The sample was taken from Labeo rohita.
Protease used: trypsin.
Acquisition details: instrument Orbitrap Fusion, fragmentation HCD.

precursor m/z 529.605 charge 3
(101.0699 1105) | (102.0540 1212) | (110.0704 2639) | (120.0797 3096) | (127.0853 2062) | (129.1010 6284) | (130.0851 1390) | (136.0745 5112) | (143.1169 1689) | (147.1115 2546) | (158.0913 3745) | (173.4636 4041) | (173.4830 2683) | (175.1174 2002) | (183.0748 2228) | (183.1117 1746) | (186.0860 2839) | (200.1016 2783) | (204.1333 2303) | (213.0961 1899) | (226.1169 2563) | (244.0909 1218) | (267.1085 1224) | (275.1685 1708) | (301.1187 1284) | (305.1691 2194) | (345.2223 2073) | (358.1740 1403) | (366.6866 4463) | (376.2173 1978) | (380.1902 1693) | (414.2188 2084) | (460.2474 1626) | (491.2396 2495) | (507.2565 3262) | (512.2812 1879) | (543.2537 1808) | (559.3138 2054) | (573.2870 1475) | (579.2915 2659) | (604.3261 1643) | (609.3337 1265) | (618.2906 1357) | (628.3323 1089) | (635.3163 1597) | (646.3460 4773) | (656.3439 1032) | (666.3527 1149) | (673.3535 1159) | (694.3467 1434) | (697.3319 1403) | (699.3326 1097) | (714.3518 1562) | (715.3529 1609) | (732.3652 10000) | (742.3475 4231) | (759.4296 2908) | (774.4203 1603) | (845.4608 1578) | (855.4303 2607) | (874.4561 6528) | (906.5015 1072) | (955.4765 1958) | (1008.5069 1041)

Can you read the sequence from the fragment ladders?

Precursor (3+) at m/z 529.605: neutral mass 1585.793 Da.

Series: y; read from: C-terminus; start: water plus a proton (19.018):
y1 147.1115: +128.0937 = K
y2 204.1333: +57.0218 = G
y3 275.1685: +71.0352 = A
y4 376.2173: +101.0488 = T
y5 507.2565: +131.0392 = M
y6 635.3163: +128.0598 = Q
y7 732.3652: +97.0489 = P
y8 845.4608: +113.0956 = L/I
y9 1008.5069: +163.0461 = Y
From the last y ion to the intact peptide (MH+): 578.29 = residues not identified by this step

From a start of one proton (1.007), the b ions read from the N-terminal end:
b2 200.1016: +199.0943 = a gap that could be A + Q
b(n) 579.2915: +379.1899 = residues not identified by this step
b(n) 742.3475: +163.0560 = Y
b(n) 855.4303: +113.0828 = L/I

The steps fix {199.0943}{379.1899}YLPQMTAGK, where a mass stands for residues that they leave open. Each L may be isoleucine.

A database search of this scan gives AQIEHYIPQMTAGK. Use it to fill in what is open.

199.0943: AQ, 199.096 by calculation
379.1899: IEH, 379.186 by calculation
Calculated mass 1585.792 Da; observed 1585.793 Da.

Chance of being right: 99%
Marked peaks:
- 101.0699: immonium Q
- 102.0540: immonium E
- 110.0704: immonium H
- 129.1010: y1-H2O
- 130.0851: y1-NH3
- 136.0745: immonium Y
- 147.1115: y1
- 183.0748: b2-NH3
- 200.1016: b2
- 204.1333: y2
- 226.1169: int(PQ)
- 267.1085: int(EH)
- 275.1685: y3
- 358.1740: y7-NH3^2
- 366.6866: y7^2
- 376.2173: y4
- 380.1902: int(IEH)
- 414.2188: y8-H2O^2
- 507.2565: y5
- 543.2537: int(IEHY)
- 573.2870: y10^2
- 579.2915: b5
- 618.2906: y6-NH3
- 635.3163: y6
- 694.3467: y12^2
- 714.3518: y7-H2O
- 732.3652: y7
- 742.3475: b6
- 845.4608: y8
- 855.4303: b7
- 1008.5069: y9
Looks chimeric with: NADLSVDGLR [z=2] - y1 175.1174, b2 186.0860, y3 345.2223, y4 460.2474, y5 559.3138, y6 646.3460, y7 759.4296, y8 874.4561